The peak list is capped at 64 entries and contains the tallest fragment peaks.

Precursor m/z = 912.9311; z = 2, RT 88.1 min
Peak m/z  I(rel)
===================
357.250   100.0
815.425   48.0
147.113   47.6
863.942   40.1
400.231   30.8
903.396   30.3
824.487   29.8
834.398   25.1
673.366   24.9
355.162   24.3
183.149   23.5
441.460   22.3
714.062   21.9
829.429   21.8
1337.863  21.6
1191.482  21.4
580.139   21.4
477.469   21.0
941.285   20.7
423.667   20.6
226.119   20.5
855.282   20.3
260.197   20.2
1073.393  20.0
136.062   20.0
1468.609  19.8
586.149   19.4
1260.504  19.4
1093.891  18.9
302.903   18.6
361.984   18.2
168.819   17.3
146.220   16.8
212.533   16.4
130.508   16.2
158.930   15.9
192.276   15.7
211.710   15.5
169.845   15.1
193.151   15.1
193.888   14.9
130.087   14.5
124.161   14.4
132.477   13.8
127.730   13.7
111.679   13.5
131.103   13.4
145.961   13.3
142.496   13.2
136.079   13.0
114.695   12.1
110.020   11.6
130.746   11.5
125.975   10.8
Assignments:
* 147.11 = y1+ +K
* 260.20 = y2+ +L
* 357.25 = y3+ +P
* 824.49 = y7+
* 829.43 = y15++
* 1468.61 = b13+
* 130.09 = y1-NH3+
* 903.40 = b9-H3PO4+
* 863.94 = precursor-H3PO4++
* 355.16 = internal-PQE
Best candidate: S(ph)PGLGHQEDPQEIPLK [probable]
Modified residues: phosphorylation on S1
Formula: C76H122N21O29P
Calculated monoisotopic mass: 1823.8455 Da
Explained intensity: 30%
Bond coverage: 5 of 15
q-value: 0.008
Protein match: Sal-like protein 3 (Sall3, Q62255)
Protein positions: 932-947
Species: Mus musculus
Observed mass: 1823.848 Da

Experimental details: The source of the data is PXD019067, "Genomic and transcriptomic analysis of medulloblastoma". Sample species: Mus musculus. Recorded for this sample: material: cerebellar neural progenitor cells (primary culture); extract: phosphopeptides. Cleaved with trypsin. Source instrument: LTQ Orbitrap Elite.